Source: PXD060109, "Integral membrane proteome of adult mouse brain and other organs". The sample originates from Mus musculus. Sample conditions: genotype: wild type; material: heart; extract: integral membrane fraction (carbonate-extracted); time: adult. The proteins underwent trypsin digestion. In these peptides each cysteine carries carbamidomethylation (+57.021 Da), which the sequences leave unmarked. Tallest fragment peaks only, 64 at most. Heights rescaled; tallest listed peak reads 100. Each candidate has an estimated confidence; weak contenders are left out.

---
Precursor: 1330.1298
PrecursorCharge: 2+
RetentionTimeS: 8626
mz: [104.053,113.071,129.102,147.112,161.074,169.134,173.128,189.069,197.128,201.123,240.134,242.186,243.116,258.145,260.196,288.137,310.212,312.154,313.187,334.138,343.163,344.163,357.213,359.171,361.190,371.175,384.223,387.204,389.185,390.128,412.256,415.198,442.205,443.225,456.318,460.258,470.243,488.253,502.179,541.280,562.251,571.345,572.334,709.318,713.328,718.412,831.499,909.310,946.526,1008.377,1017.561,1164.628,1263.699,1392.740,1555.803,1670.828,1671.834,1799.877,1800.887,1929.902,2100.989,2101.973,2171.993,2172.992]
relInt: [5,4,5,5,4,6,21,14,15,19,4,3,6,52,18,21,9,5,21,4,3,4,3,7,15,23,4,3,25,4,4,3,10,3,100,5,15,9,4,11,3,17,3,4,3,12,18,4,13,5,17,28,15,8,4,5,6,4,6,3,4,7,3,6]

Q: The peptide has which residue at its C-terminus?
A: K, lysine.

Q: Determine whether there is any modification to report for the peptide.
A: Yes (formylation on S11).

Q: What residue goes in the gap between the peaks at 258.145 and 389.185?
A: Gap of 131.040 observed, consistent with residue mass 131.040 for methionine (M).

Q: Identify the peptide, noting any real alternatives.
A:
  TVGMVAGDEES(+27.99)YEVFADLFDPVIK | 90%

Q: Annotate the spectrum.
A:
104.053 imm M
129.102 y(1)-18
147.112 y(1)
161.074 int GM-28
169.134 int PV-28
173.128 a(2)
189.069 int GM
197.128 int PV
201.123 b(2)
240.134 b(3)-18
242.186 y(2)-18
258.145 b(3)
260.196 y(2)
288.137 int VGM
310.212 int PVI
312.154 int DPV
334.138 int FAD
343.163 int VAGD
361.190 a(4)
371.175 b(4)-18
387.204 int VGMV
389.185 b(4)
456.318 y(4)
460.258 a(5)
470.243 b(5)-18
488.253 b(5)
541.280 b(6)-18
571.345 y(5)
713.328 b(8)-18
718.412 y(6)
831.499 y(7)
946.526 y(8)
1017.561 y(9)
1164.628 y(10)
1263.699 y(11)
1392.740 y(12)
1555.803 y(13)
1670.828 y(14)
1671.834 y(14) 13C
1799.877 y(15)
1800.887 y(15) 13C
2171.993 y(19)
2172.992 y(19) 13C

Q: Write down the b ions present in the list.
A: b2, b3, b4 and b5.

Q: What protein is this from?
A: Creatine kinase S-type, mitochondrial (Ckmt2, Q6P8J7), residues 105 to 128.